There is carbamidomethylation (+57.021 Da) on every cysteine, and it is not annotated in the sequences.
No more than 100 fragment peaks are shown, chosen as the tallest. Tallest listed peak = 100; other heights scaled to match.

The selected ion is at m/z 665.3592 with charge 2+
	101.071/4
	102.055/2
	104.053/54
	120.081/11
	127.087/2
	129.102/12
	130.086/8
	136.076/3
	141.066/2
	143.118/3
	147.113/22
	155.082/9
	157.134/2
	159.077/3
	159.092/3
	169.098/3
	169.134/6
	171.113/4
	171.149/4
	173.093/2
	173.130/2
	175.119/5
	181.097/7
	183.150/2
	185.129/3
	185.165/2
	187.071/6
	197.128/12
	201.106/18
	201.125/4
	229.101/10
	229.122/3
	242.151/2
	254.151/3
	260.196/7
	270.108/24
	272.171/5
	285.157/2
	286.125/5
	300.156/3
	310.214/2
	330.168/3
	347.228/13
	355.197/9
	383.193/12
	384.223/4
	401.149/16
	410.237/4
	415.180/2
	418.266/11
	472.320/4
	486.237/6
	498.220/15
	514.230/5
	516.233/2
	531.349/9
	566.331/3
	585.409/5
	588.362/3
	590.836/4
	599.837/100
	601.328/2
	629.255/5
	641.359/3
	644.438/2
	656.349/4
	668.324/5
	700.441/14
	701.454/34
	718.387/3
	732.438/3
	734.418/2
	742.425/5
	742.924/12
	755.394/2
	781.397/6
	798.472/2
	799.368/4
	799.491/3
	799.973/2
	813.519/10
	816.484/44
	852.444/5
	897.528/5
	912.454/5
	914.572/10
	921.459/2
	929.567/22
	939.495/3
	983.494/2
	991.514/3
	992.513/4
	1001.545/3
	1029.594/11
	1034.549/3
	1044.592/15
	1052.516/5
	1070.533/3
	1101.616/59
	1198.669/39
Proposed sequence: MPGDIDGLLASIK 0.65; else MPGDIDGLLASLK 0.30
The I/L forms fit the peaks equally well.
Neutral mass: 1328.704 Da
Matched peaks for the first candidate: imm. M 104.053 | internal PG-CO 127.087 | y1-H2O 129.102 | y1-NH3 130.086 | internal AS-H2O 141.066 | internal GL-CO 143.118 | y1 147.113 | internal PG 155.082 | internal LA-CO 157.134 | internal AS 159.077 | internal GL 171.113 | internal SI-CO 173.130 | internal LA 185.129 | a2 201.106 | internal SI 201.125 | b2 229.101 | y2 260.196 | internal PGD 270.108 | b3 286.125 | y3 347.228 | internal PGDI 383.193 | b4 401.149 | y4 418.266 | a5 486.237 | internal PGDID 498.220 | b5 514.230 | y5 531.349 | y12-H2O 2+ 590.836 | y12 2+ 599.837 | b6 629.255 | y6 644.438 | parent-H2O 2+ 656.349 | y7 701.454 | y8-H2O 798.472 | b8 799.368 | y8 816.484 | b9 912.454 | y9 929.567 | b10 983.494 | y10 1044.592 | b11-H2O 1052.516 | b11 1070.533 | y11 1101.616 | y12 1198.669

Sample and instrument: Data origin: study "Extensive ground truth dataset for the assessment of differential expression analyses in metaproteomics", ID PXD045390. For digestion, trypsin was used. Recorded with HCD fragmentation (instrument: Orbitrap Exploris 480).